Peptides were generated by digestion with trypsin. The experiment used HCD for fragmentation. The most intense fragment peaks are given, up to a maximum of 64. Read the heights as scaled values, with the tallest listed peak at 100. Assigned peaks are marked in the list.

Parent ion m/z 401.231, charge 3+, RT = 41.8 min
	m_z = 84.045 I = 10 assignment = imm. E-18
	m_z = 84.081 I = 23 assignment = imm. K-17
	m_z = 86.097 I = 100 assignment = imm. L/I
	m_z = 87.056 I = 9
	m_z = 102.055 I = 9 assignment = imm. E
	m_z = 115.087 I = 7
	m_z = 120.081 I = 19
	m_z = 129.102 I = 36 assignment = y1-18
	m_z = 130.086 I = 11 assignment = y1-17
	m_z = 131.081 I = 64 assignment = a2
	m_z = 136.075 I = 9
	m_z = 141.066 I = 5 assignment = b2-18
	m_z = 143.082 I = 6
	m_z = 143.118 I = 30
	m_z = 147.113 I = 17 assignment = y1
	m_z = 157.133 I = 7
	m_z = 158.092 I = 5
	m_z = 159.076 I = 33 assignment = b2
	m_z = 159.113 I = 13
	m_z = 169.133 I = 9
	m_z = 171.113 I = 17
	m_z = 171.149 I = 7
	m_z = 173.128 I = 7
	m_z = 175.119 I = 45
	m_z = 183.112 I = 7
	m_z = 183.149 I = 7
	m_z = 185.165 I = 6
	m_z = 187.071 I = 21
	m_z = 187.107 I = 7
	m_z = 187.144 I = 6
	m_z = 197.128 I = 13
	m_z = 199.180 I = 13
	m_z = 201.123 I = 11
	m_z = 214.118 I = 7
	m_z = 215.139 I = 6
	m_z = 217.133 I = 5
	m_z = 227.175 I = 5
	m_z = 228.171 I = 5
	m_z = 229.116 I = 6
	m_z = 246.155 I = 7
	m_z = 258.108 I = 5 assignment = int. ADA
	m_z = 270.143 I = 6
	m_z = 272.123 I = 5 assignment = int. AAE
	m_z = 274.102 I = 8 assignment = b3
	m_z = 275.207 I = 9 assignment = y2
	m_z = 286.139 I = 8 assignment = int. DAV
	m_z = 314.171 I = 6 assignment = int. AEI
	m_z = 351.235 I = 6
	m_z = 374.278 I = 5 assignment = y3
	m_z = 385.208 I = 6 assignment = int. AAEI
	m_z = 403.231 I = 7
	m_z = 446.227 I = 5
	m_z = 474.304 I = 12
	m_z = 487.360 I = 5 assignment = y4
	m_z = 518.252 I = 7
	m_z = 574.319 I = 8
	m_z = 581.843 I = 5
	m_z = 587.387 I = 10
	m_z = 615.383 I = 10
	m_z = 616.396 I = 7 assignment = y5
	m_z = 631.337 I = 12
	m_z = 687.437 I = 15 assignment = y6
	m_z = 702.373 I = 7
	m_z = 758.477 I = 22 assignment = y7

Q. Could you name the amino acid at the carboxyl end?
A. K, that is, lysine.

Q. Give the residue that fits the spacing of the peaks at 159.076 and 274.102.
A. Subtraction gives 115.026, which matches the residue mass of aspartate (D) (115.027).

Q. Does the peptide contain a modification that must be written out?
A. No, there is none to report.

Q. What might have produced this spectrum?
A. SADAVAAEIVKK (secure, 99%)

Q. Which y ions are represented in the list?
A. y1, y2, y3, y4, y5, y6 and y7.